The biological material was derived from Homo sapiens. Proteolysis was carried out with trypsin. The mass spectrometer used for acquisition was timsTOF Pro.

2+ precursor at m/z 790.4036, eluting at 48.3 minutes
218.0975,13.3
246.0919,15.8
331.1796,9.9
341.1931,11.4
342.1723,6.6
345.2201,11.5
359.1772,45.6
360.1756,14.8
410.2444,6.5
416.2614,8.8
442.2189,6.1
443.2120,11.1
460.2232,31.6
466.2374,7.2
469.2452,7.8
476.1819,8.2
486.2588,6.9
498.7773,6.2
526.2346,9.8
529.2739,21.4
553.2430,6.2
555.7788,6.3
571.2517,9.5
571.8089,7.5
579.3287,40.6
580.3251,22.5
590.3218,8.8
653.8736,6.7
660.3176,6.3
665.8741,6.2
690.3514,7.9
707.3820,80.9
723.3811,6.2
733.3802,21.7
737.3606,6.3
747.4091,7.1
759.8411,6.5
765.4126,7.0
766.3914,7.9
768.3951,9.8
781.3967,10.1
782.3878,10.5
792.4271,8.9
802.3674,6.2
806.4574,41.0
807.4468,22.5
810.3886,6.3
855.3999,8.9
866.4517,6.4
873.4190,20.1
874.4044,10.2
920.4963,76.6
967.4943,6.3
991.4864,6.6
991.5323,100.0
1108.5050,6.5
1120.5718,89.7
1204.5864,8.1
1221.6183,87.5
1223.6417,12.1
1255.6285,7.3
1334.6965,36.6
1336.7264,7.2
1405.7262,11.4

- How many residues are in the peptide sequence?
  It contains 14 residues.

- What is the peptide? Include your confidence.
  1. C[Propionamide]ALTEANVQYAAVR [99%]

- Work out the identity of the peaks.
  a2 at 218.0975; b2 at 246.0919; a3 at 331.1796; y3 at 345.2201; b3 at 359.1772; y4 at 416.2614; b4-H2O at 442.2189; b4 at 460.2232; b5-H2O at 571.2517; y5 at 579.3287; y6-NH3 at 690.3514; y6 at 707.3820; p-H2O^2 at 781.3967; y7 at 806.4574; b8-H2O at 855.3999; b8 at 873.4190; y8 at 920.4963; y9 at 991.5323; y10 at 1120.5718; y11-NH3 at 1204.5864; y11 at 1221.6183; y12 at 1334.6965; y13 at 1405.7262

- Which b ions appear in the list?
  b2, b3, b4 and b8.

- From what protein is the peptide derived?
  Tyrosine-protein phosphatase non-receptor type 23 (PTPN23, Q9H3S7), residues 628 to 641.